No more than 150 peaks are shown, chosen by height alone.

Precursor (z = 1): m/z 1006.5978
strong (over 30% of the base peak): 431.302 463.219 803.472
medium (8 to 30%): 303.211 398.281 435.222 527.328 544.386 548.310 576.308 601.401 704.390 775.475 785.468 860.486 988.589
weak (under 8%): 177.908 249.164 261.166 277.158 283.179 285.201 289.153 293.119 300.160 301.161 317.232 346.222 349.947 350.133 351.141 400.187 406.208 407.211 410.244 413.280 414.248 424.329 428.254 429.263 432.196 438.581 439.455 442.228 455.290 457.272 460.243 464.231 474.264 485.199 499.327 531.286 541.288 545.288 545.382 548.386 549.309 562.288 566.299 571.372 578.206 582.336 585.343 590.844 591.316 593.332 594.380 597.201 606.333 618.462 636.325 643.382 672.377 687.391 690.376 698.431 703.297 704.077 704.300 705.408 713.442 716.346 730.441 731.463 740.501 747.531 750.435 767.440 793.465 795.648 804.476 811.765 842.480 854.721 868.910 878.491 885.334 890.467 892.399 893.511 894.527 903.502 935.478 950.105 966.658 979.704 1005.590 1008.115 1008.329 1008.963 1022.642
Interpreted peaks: 303.211: y3; 431.302: y4; 544.386: y5; 601.401: y6; 730.441: y7; 893.511: y8; 277.158: b2; 406.208: b3; 463.219: b4; 576.308: b5; 704.390: b6; 803.472: b7; 860.486: b8; 713.442: y7-17; 687.391: b6-17; 785.468: b7-18; 842.480: b8-18; 249.164: a2; 435.222: a4; 548.310: a5; 775.475: a7; 988.589: p-18; 293.119: int YE; 300.160: int EGI; 350.133: int YEG; 398.281: int GIKV; 428.254: int EGIK; 301.161: int EGI 13C; 351.141: int YEG 13C; 429.263: int EGIK 13C; 545.382: y5 13C; 549.309: a5 13C; 804.476: b7 13C; 894.527: y8 13C
Interpretation: LYEGIKVGK [0.99]
Elemental formula: C47H79N11O13 | Calculated mass: 1005.5859 Da | Mass error: +4.6 ppm | Bonds covered: 8 of 8 | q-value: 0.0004 | Source protein: Protein SLC31A2 (SLC31A2, O15432) | Position in protein: 39-47 | Protein's organism: Homo sapiens | Precursor neutral mass: 1005.591 Da | Order not fixed by the main ion series: none

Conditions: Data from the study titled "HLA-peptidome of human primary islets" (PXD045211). The origin of the sample is Homo sapiens. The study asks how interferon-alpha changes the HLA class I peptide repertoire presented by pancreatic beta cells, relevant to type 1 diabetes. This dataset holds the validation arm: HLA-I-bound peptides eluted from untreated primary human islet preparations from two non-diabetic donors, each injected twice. Sample conditions: material: pancreatic islets; clinical group: non-diabetic donor; treatment: none (untreated); extract: HLA class I-bound peptides (W6/32 immunoprecipitation). These are peptides measured without any protease digest. The experiment used timsTOF SCP as its mass spectrometer.